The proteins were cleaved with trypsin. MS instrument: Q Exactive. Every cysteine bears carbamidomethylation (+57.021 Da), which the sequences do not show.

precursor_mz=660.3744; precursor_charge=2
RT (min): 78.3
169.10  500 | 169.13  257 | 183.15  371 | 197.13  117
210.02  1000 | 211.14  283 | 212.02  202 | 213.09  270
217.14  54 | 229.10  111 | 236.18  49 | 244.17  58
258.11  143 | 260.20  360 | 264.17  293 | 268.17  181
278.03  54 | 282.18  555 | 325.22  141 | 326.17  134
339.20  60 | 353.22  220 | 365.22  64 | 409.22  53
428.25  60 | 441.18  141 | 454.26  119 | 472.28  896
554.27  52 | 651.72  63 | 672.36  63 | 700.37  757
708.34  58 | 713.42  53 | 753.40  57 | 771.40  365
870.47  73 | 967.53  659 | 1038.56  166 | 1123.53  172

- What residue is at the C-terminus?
  Lysine (K)

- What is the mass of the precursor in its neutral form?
  1318.734 Da, the result of (m/z minus 1.00728) times 2.

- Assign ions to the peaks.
  260.20,y2 +LK
472.28,y4 +PD
700.37,y6 +PM
771.40,y7 +A
870.47,y8 +V
967.53,y9 +P
1038.56,y10 +A
169.10,b2 +AP
282.18,b3 +I
353.22,b4 +A
454.26,y4-H2O
753.40,y7-H2O
264.17,b3-H2O
325.22,a4
169.13,internal PV-CO
183.15,internal PI-CO
197.13,internal PV
211.14,internal PI
213.09,internal PD
229.10,internal PM
268.17,internal APV
326.17,internal PDL
339.20,internal APVA
365.22,internal PVAP
441.18,internal PMPD

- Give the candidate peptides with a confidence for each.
  - APIAPVAPMPDLK (0.99)

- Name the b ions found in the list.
  b2, b3 and b4.

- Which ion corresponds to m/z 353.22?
  m/z 353.22 is b4: the first 4 residues (APIA), charge 1+.

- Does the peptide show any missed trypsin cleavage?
  Missed cleavages: none.